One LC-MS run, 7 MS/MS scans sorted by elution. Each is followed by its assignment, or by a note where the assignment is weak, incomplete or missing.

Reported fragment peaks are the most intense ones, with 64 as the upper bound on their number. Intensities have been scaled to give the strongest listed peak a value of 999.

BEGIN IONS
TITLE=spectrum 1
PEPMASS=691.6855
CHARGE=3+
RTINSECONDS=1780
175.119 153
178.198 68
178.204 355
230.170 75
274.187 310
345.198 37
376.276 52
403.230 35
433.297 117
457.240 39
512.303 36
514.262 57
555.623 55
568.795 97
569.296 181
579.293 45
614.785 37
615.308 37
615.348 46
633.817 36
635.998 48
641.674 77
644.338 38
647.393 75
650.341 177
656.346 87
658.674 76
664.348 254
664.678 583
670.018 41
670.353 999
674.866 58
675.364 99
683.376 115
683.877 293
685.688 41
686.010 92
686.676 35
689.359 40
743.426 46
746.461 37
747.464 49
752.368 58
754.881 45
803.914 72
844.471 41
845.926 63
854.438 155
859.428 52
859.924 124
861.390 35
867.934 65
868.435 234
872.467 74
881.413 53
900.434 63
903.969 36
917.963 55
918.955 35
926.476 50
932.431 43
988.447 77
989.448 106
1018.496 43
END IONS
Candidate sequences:
1. [+229.1629]-DRLEEVREHM[+15.9949]EEVR selected as M+1 | moderate, 75%
2. something unlisted | very low, 25%
Ion assignments: 175.119: y1+, 274.187: y2+, 403.230: y3+, 345.198: b1+, 743.426: b4+, 872.467: b5+, 514.262: y4-H2O+, 615.308: y5-CH4SO+, 752.368: y6-CH4SO+, 881.413: y7-CH4SO+, 844.471: a5+, 670.018: p-CH4SO+++, 230.170: tag ion, 670.353: p-CH4SO+++ 13C

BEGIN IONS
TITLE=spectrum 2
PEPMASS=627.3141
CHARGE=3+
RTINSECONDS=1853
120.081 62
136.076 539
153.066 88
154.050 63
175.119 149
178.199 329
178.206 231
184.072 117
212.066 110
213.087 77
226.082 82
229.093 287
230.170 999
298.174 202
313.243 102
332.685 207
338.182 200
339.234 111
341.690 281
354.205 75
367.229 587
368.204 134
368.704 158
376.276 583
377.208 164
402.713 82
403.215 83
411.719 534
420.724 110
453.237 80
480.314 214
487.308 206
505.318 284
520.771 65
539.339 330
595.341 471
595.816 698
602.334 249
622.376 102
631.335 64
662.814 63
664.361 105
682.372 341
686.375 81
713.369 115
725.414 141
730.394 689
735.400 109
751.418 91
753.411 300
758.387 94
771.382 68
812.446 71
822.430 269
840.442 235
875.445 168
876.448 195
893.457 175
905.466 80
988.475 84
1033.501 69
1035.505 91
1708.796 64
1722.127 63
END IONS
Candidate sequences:
1. [+229.1629]-HIDSASM[+15.9949]YQN[-17.0265]EK[+229.1629] | moderate, 70%
2. something unlisted | very low, 30%
Ion assignments: 376.276: y1+, 505.318: y2+, 602.334: y3+, 730.394: y4+, 893.457: y5+, 367.229: b1+, 480.314: b2+, 595.341: b3+, 298.174: b3++, 682.372: b4+, 341.690: b4++, 753.411: b5+, 377.208: b5++, 840.442: b6+, 420.724: b6++, 487.308: y2-H2O+, 713.369: y4-NH3+, 875.445: y5-H2O+, 664.361: b4-H2O+, 332.685: b4-H2O++, 735.400: b5-H2O+, 368.204: b5-H2O++, 822.430: b6-H2O+, 411.719: b6-H2O++, 339.234: a1+, 725.414: a5+, 812.446: a6+, 226.082: int(QN[-17.0265]), 136.076: immonium Y, 230.170: tag ion

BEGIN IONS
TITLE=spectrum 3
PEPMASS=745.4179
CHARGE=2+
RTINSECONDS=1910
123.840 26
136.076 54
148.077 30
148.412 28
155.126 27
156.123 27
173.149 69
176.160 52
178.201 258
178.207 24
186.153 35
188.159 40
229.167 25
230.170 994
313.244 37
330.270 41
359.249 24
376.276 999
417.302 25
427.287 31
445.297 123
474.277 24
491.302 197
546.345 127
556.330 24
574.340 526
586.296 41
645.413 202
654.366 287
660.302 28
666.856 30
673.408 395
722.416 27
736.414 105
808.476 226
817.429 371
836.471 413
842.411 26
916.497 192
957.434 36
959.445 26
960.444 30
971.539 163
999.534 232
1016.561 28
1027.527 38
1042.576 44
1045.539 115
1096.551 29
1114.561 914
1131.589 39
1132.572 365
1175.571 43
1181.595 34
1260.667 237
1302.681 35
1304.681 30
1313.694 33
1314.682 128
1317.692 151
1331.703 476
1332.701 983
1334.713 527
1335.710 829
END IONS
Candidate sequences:
1. K[+229.1629]SEVYYDK[+229.1629] | moderate, 70%
2. [+229.1629]-KSEVYYDK[+229.1629] | very low, 25%
Same sequence; the site is what is uncertain.
Ion assignments for the leading candidate: 376.276: y1+, 491.302: y2+, 654.366: y3+, 817.429: y4+, 916.497: y5+, 1045.539: y6+, 1132.572: y7+, 445.297: b2+, 574.340: b3+, 673.408: b4+, 836.471: b5+, 999.534: b6+, 1114.561: b7+, 359.249: y1-NH3+, 474.277: y2-NH3+, 1027.527: y6-H2O+, 427.287: b2-H2O+, 556.330: b3-H2O+, 1096.551: b7-H2O+, 330.270: a1+, 417.302: a2+, 546.345: a3+, 645.413: a4+, 808.476: a5+, 971.539: a6+, 736.414: p-H2O++, 136.076: immonium Y, 230.170: tag ion

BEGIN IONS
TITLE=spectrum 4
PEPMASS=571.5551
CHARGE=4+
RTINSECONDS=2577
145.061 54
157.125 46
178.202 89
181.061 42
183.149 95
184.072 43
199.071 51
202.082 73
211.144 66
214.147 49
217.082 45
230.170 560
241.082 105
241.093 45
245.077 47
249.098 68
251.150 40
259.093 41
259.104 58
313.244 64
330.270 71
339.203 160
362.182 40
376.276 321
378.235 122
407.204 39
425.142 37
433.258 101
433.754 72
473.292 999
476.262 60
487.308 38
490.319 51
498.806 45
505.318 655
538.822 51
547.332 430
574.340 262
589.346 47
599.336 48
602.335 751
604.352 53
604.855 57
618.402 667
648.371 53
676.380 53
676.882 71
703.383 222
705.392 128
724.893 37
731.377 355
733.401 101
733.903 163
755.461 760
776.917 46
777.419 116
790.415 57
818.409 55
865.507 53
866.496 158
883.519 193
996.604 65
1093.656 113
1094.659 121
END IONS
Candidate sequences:
1. K[+229.1629]DEESGGGSNPLQHLEK[+229.1629] | very high, 99%
Ion assignments: 376.276: y1+, 505.318: y2+, 618.402: y3+, 755.461: y4+, 378.235: y4++, 883.519: y5+, 996.604: y6+, 498.806: y6++, 1093.656: y7+, 547.332: y7++, 604.352: y8++, 676.380: y10++, 733.401: y12++, 776.917: y13++, 473.292: b2+, 602.335: b3+, 731.377: b4+, 818.409: b5+, 487.308: y2-H2O+, 865.507: y5-H2O+, 866.496: y5-NH3+, 433.258: y5-H2O++, 433.754: y5-NH3++, 538.822: y7-NH3++, 724.893: y12-NH3++, 330.270: a1+, 574.340: a3+, 703.383: a4+, 790.415: a5+, 145.061: int(SG), 183.149: int(PL-CO), 184.072: int(SN-H2O), 199.071: int(ES-H2O), 202.082: int(SN), 211.144: int(PL), 217.082: int(ES), 241.082: int(EE-H2O), 241.093: int(GSN-H2O), 245.077: int(DE), 251.150: int(HL), 259.093: int(EE), 259.104: int(GSN), 339.203: int(PLQ), 476.262: int(PLQH), 589.346: int(PLQHL), 230.170: tag ion, 604.855: y8++ 13C, 676.882: y10++ 13C, 733.903: y12++ 13C, 1094.659: y7+ 13C

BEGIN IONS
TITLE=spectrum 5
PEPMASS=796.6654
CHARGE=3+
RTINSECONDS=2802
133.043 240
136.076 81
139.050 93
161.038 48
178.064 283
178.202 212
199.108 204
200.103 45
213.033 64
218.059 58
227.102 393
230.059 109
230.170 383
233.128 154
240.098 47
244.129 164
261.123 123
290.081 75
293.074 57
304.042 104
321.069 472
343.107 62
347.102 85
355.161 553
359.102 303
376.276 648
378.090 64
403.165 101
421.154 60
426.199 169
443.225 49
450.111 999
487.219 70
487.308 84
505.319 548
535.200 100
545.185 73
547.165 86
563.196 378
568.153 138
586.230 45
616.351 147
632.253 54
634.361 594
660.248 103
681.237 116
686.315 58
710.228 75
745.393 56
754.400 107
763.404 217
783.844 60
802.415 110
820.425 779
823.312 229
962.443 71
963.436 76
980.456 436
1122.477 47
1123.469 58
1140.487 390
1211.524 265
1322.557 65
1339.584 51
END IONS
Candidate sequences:
1. C[+57.0215]C[+57.0215]ELPYPEQAC[+57.0215]C[+57.0215]GEEEK[+229.1629] | very high, 99%
Ion assignments: 376.276: y1+, 505.319: y2+, 634.361: y3+, 763.404: y4+, 820.425: y5+, 980.456: y6+, 1140.487: y7+, 1211.524: y8+, 1339.584: y9+, 321.069: b2+, 450.111: b3+, 563.196: b4+, 660.248: b5+, 823.312: b6+, 487.308: y2-H2O+, 616.351: y3-H2O+, 745.393: y4-H2O+, 802.415: y5-H2O+, 962.443: y6-H2O+, 963.436: y6-NH3+, 1122.477: y7-H2O+, 1123.469: y7-NH3+, 1322.557: y9-NH3+, 545.185: b4-H2O+, 133.043: a1+, 293.074: a2+, 535.200: a4+, 632.253: a5+, 199.108: int(PE-CO), 200.103: int(QA), 218.059: int(C[+57.0215]G), 227.102: int(PE), 233.128: int(PY-CO), 261.123: int(PY), 290.081: int(C[+57.0215]E), 347.102: int(C[+57.0215]GE), 355.161: int(PEQ), 378.090: int(C[+57.0215]C[+57.0215]G), 403.165: int(C[+57.0215]EL), 426.199: int(PEQA), 487.219: int(PYPE), 586.230: int(PEQAC[+57.0215]), 686.315: int(PYPEQA), 136.076: immonium Y, 230.170: tag ion

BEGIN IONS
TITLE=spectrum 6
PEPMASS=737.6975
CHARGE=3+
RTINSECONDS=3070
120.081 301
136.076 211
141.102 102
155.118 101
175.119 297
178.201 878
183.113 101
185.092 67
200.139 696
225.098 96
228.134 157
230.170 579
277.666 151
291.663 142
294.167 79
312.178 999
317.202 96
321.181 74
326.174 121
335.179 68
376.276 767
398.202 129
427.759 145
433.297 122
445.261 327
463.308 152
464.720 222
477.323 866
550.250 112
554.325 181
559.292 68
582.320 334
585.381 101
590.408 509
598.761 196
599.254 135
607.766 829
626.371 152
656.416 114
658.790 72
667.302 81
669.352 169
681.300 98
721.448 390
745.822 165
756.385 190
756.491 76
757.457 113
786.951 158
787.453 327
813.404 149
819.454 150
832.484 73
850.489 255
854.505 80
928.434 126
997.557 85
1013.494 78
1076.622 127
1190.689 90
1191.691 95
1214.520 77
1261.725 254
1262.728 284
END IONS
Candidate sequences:
1. [+229.1629]-SQHSSGN[+0.9840]GNDFEMITK[+229.1629] | very high, 99%
Ion assignments: 376.276: y1+, 477.323: y2+, 590.408: y3+, 721.448: y4+, 850.489: y5+, 997.557: y6+, 317.202: b1+, 445.261: b2+, 582.320: b3+, 291.663: b3++, 669.352: b4+, 335.179: b4++, 756.385: b5+, 813.404: b6+, 928.434: b7+, 464.720: b7++, 550.250: b9++, 1214.520: b10+, 607.766: b10++, 681.300: b11++, 745.822: b12++, 832.484: y5-H2O+, 326.174: b4-H2O++, 398.202: b6-H2O++, 598.761: b10-H2O++, 599.254: b10-NH3++, 554.325: a3+, 225.098: int(HS), 120.081: immonium F, 230.170: tag ion

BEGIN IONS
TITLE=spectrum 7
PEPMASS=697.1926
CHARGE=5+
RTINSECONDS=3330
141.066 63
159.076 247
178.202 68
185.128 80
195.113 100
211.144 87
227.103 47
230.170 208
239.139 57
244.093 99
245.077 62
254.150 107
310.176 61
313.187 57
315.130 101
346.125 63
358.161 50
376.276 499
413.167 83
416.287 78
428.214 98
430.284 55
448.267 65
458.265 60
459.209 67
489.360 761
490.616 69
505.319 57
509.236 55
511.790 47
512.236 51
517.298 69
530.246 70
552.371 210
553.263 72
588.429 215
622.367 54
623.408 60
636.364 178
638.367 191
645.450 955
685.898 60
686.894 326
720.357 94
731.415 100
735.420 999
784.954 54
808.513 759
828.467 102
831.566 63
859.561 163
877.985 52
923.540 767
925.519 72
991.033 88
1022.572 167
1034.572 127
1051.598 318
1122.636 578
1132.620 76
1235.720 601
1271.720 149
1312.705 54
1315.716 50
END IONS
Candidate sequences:
1. LTDELAPPK[+229.1629]PPLPEGEVPPPRPPPPEEK[+229.1629] | very high, 98%
Ion assignments: 376.276: y1+, 505.319: y2+, 731.415: y4+, 828.467: y5+, 925.519: y6+, 1022.572: y7+, 511.790: y7++, 638.367: y9++, 686.894: y10++, 458.265: y10+++, 735.420: y11++, 490.616: y11+++, 784.954: y12++, 877.985: y14++, 991.033: y16++, 1051.598: y25+++, 459.209: b4+, 685.898: b11-H2O++, 346.125: int(TDE), 358.161: int(DEL), 413.167: int(PEGE), 448.267: int(PPPR), 512.236: int(PEGEV), 552.371: int(PPK[+229.1629]), 623.408: int(APPK[+229.1629]), 859.561: int(PPK[+229.1629]PPL), 230.170: tag ion

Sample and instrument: Sample species: Mus musculus. Recorded for this sample: run type: fraction series; material: liver; genotype: Hlcs floxed; time: 24 h fasted; tmt mix: eGFP-injected control and iCre-injected Hlcs liver knockout; fraction: 16. Digestion protease: trypsin. Data were collected with HCD fragmentation on Orbitrap Fusion Lumos.